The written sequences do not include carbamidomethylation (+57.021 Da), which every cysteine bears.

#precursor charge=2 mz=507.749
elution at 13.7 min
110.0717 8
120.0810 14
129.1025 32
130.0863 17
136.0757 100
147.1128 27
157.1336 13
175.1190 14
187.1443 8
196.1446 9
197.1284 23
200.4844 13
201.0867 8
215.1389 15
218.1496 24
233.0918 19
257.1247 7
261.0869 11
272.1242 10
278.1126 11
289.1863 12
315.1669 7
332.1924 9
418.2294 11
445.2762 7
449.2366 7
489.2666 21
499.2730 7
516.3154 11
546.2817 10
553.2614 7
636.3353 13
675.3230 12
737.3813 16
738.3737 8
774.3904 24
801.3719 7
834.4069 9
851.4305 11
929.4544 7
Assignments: 120.0810 = immonium F | 129.1025 = y1-H2O | 130.0863 = y1-NH3 | 136.0757 = immonium Y | 147.1128 = y1 | 201.0867 = int. AE | 218.1496 = y2 | 261.0869 = b2-NH3 | 272.1242 = int. AEA | 278.1126 = b2 | 289.1863 = y3 | 418.2294 = y4 | 489.2666 = y5 | 636.3353 = y6 | 737.3813 = y7 | 834.4069 = y8-NH3 | 851.4305 = y8
Assignment: YNTFAEAAK
Probability correct: 99%
Elemental formula: C46H67N11O15; Share of listed intensity explained: 58%; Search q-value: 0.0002; Precursor neutral mass: 1013.483 Da; Stretches of unproven order: none

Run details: Source organism: Apis mellifera. Protease: trypsin. Mass spectrometer: Q Exactive.